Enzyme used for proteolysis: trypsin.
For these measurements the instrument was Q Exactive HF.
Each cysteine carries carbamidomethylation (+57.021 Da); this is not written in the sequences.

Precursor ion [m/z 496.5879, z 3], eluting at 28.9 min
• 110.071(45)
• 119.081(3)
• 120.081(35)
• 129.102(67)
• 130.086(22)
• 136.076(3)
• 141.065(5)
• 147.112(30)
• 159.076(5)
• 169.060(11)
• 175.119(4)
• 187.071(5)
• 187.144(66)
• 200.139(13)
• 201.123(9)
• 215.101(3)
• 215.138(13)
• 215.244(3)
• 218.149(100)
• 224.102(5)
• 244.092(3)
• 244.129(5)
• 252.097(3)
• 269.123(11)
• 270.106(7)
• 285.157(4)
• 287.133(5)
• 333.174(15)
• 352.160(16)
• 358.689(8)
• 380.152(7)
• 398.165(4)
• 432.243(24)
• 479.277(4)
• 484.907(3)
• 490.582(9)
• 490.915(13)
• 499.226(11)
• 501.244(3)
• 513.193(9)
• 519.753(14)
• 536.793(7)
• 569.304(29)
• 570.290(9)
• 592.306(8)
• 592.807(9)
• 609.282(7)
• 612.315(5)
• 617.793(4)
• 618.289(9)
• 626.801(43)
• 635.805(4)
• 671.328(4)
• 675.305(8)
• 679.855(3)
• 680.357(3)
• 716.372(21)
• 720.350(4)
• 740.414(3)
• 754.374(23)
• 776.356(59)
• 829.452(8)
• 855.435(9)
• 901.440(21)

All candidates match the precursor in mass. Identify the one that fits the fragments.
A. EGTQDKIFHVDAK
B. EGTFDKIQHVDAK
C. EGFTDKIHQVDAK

EGTQDKIFHVDAK (A). For the b and y ions, the match counts are 15 for A, 10 for B and 8 for C.

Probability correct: 0.99
Ions assigned: 147.11 y(1), 218.15 y(2), 333.17 y(3), 432.24 y(4), 569.30 y(5), 285.16 y(5)^2, 716.37 y(6), 358.69 y(6)^2, 829.45 y(7), 479.28 y(8)^2, 536.79 y(9)^2, 679.86 y(12)^2, 187.07 b(2), 635.81 b(11)^2, 671.33 b(12)^2, 129.10 y(1)-H2O, 130.09 y(1)-NH3, 200.14 y(2)-H2O, 201.12 y(2)-NH3, 592.31 y(10)-NH3^2, 169.06 b(2)-H2O, 270.11 b(3)-H2O, 398.17 b(4)-H2O, 513.19 b(5)-H2O, 754.37 b(7)-H2O, 901.44 b(8)-H2O, 519.75 b(9)-H2O^2, 626.80 b(11)-H2O^2, 159.08 a(2), 490.58 parent-H2O^3, 490.92 parent-NH3^3, 215.10 int VD, 244.09 int QD, 244.13 int DK, 269.12 int GTQ-H2O, 287.13 int GTQ, 352.16 int HVD, 499.23 int FHVD, 110.07 imm H, 120.08 imm F, 592.81 y(10)-NH3^2 isotope, 680.36 y(12)^2 isotope